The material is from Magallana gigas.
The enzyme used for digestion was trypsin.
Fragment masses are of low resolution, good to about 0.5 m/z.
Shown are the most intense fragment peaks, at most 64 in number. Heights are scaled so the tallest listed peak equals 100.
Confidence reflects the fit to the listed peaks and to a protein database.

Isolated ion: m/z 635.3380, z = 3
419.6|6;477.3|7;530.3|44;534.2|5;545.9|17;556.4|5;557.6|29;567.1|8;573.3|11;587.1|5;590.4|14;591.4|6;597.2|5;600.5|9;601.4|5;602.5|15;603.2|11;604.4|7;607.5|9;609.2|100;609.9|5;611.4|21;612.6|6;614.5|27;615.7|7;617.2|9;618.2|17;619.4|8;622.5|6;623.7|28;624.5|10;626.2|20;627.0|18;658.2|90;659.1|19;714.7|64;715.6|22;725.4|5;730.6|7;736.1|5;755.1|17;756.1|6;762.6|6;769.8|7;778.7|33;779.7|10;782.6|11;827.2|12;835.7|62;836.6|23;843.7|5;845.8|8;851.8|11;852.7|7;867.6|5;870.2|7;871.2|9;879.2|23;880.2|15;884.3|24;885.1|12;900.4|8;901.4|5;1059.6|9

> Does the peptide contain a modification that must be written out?
No modifications to list.

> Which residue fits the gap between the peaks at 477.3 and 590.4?
Measured gap 113.1 versus residue mass 113.1: a match to leucine or isoleucine (L/I).

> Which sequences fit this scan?
FSNQLSGAIVMERPNIK
Est. probability: 99%
Alternatives: -

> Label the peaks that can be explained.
{"658.2": "y12 2+", "714.7": "y13 2+", "835.7": "y15 2+", "778.7": "y14 2+", "557.6": "y15 3+", "614.5": "y11 2+", "879.2": "y16 2+", "590.4": "b5", "573.3": "b5-NH3", "900.4": "b9-H2O", "477.3": "b4", "591.4": "b5 M+1", "901.4": "b9-H2O M+1"}

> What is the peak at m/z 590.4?
The annotation at m/z 590.4 is b5, which stands for the first 5 residues (FSNQL), charge 1+.

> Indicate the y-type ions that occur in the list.
y11, y12, y13, y14, y15 and y16.

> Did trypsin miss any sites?
None.